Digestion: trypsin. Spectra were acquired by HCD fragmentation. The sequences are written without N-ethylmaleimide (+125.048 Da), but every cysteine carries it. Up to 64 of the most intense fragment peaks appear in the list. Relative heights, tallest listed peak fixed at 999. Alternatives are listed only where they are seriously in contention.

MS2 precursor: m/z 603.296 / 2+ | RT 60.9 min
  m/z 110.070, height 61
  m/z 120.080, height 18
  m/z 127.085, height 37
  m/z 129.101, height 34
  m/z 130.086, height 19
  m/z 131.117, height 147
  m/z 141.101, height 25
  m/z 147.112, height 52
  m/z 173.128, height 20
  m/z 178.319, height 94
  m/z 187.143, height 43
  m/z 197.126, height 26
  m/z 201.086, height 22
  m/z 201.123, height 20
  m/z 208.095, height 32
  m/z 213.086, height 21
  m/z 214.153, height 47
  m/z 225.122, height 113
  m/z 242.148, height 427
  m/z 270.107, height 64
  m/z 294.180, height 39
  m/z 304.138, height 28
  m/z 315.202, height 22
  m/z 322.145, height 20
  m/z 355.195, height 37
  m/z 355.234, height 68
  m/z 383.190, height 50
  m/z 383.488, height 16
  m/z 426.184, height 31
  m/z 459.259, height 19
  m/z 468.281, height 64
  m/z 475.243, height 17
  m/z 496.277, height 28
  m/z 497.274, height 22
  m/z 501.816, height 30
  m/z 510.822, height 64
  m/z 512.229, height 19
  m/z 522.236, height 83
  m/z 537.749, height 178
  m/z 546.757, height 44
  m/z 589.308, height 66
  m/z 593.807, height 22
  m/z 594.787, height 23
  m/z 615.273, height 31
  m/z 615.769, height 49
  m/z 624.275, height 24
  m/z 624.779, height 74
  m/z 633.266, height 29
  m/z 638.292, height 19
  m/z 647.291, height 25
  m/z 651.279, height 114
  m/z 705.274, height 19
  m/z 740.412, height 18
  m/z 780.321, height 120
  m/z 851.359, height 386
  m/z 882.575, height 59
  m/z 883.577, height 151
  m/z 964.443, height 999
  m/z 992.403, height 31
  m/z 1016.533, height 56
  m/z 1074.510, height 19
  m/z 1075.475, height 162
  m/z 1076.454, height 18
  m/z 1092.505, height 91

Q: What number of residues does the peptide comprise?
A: 9 amino acid residues.

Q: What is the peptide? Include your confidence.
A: IQLAEECFK [very strong]

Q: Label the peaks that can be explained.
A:
m/z 964.443: y7
m/z 242.148: b2
m/z 851.359: y6
m/z 537.749: y8-H2O++
m/z 1075.475: y8-NH3
m/z 780.321: y5
m/z 651.279: y4
m/z 225.122: b2-NH3
m/z 1092.505: y8
m/z 522.236: y3
m/z 355.234: b3
m/z 147.112: y1
m/z 214.153: a2
m/z 546.757: y8++
m/z 294.180: y2
m/z 129.101: y1-H2O
m/z 426.184: y6++
m/z 633.266: y4-H2O
m/z 594.787: prec-NH3++
m/z 201.086: internal-AE
m/z 130.086: y1-NH3
m/z 120.080: F immonium